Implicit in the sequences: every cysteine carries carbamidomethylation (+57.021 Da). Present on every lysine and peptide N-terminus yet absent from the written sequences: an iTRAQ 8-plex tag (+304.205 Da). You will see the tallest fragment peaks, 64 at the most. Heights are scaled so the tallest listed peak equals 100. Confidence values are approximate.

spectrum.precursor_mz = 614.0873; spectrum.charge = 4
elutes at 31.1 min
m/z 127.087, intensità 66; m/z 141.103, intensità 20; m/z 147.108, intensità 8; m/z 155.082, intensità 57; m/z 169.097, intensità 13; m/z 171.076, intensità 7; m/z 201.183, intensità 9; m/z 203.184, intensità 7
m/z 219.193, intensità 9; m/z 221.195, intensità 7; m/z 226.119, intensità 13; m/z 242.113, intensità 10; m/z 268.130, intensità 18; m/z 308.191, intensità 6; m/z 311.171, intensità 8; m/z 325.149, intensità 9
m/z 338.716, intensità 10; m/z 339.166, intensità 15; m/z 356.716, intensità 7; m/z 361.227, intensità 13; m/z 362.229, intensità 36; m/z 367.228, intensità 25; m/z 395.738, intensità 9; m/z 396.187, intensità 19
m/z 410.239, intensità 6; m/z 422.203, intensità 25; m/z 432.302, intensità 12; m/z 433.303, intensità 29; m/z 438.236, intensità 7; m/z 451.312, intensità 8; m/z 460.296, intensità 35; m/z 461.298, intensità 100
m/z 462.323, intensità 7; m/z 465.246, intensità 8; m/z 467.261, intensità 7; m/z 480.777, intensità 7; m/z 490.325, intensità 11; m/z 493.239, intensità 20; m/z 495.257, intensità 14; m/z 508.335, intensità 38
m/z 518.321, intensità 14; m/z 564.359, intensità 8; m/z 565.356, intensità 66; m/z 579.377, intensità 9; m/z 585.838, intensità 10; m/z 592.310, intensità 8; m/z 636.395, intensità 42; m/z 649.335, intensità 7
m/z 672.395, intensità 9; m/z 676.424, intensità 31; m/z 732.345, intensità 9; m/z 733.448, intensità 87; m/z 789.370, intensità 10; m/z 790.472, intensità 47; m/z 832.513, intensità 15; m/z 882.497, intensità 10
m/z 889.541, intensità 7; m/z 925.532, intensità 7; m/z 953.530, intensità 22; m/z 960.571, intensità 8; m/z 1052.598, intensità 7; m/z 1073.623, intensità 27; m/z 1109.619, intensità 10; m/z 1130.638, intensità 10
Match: GHFFGVFQGDPGAVGAPGK
Assignment confidence: 0.75
Next best: something unlisted (prob. 0.25)
Assignments: y1 (451.31), y2 (508.34), y4 (676.42), y4++ (338.72), y5 (733.45), y5++ (367.23), y6 (832.51), y8 (960.57), b1 (362.23), y1-H2O (433.30), y2-H2O (490.33), int PGA (226.12)

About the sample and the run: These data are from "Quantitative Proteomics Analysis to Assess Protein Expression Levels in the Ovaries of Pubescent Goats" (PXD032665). Organism: Capra hircus. Proteolytic enzyme: trypsin. MS/MS acquired on Q Exactive HF.